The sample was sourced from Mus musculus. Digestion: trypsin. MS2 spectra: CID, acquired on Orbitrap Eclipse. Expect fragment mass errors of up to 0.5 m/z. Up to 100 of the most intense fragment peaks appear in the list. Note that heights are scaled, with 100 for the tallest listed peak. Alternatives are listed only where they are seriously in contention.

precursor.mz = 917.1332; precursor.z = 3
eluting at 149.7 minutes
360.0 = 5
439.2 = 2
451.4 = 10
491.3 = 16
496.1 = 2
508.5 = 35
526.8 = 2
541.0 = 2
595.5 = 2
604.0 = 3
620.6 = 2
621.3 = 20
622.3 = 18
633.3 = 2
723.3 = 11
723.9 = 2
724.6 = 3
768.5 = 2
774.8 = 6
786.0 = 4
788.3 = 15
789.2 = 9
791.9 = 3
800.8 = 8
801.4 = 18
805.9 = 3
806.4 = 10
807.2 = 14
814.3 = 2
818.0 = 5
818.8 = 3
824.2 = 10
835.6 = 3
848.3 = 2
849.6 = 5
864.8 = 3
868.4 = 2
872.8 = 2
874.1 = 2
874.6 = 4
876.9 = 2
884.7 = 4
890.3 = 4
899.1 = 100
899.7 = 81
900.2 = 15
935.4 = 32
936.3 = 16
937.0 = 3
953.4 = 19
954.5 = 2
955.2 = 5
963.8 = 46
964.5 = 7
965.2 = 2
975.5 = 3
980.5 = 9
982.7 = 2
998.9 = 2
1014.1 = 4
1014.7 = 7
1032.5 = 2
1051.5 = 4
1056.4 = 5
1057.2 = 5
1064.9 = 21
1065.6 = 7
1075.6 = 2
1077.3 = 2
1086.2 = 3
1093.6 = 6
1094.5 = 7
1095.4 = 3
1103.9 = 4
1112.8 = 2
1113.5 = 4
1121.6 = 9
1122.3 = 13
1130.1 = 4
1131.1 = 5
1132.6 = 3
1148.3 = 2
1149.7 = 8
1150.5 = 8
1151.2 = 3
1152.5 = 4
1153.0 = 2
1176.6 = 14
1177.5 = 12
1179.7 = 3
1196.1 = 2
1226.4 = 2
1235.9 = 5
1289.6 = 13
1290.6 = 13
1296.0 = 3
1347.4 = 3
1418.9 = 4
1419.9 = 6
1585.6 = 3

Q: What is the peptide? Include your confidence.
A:
#1 (+42.01)-STEMMTTEPVPPLELSDDILGK(+304.21) | firm

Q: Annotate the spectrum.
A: y1 451.4 | b4 491.3 | y2 508.5 | y3 621.3 | b6 723.3 | y12 2+ 801.4 | b7-H2O 806.4 | b7 824.2 | y5 849.6 | y14 2+ 899.1 | b8-H2O 935.4 | b8-H2O M+1 936.3 | b8 953.4 | b8 M+1 954.5 | y15 2+ 963.8 | y6 964.5 | y16 2+ 1014.1 | b9-H2O 1032.5 | y7 1051.5 | y17 2+ 1064.9 | b10 1149.7 | b21 2+ 1150.5 | b14 1585.6

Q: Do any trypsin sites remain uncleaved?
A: Missed sites: 0.

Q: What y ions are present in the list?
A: y1, y2, y3, y5, y6, y7, y12, y14, y15, y16 and y17.

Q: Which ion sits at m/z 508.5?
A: m/z 508.5 corresponds to y2, i.e. the last 2 residues (GK), charge 1+.

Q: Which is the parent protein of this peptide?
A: Protein phosphatase 1 regulatory subunit 17 (Ppp1r17, Q9Z2E4), residues 2 to 23.